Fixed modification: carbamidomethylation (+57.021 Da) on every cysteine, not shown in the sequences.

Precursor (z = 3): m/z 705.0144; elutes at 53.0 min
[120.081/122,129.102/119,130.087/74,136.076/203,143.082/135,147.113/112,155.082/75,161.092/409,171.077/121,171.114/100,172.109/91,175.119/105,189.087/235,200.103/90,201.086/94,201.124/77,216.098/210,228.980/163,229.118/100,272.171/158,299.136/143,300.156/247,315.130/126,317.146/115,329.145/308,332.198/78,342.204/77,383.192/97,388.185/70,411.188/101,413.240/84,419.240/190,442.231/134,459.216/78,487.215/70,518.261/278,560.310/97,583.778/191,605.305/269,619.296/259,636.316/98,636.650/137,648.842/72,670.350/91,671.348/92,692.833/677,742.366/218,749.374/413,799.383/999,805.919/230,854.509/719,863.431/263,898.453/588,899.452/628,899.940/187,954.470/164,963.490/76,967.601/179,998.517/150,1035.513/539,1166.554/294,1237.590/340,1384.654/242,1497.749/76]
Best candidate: TSQADLLFAMHVGHGEFPR
How sure: high
Elemental formula: C94H141N27O27S
Calculated mass: 2112.0211 Da
Mass error: +0.1 ppm
Share of listed intensity explained: 72%
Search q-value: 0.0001
Precursor neutral mass: 2112.021 Da
Order not shown by the fragments: T1-S2, G15-E16
Peak identities: 799.383 is y7; 692.833 is y12++; 899.452 is y8 isotope; 898.453 is y8; 1035.513 is y9; 749.374 is y13++; 161.092 is a2; 1237.590 is y11; 1166.554 is y10; 518.261 is y9++; 605.305 is y5; 863.431 is y15++; 619.296 is y11++; 300.156 is int. ADL; 1384.654 is y12; 189.087 is b2; 805.919 is y14++; 742.366 is y6; 216.098 is int. SQ; 583.778 is y10++; 419.240 is y3; 954.470 is y17-NH3++; 272.171 is y2; 299.136 is b3-H2O; 315.130 is int. QAD; 120.081 is imm. F; 171.077 is b2-H2O; 317.146 is b3; 175.119 is y1; 229.118 is int. DL; 172.109 is int. QA-CO; 200.103 is int. QA; 413.240 is int. ADLL; 332.198 is int. LFA; 342.204 is int. DLL; 201.124 is int. DL-CO; 1497.749 is y13; 388.185 is b4; 487.215 is int. FAMH

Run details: Sample conditions: organism: Metallosphaera javensis; material: whole cells; treatment: none (host monoculture). The protease used was trypsin. Data were collected with HCD fragmentation on Orbitrap Exploris 480.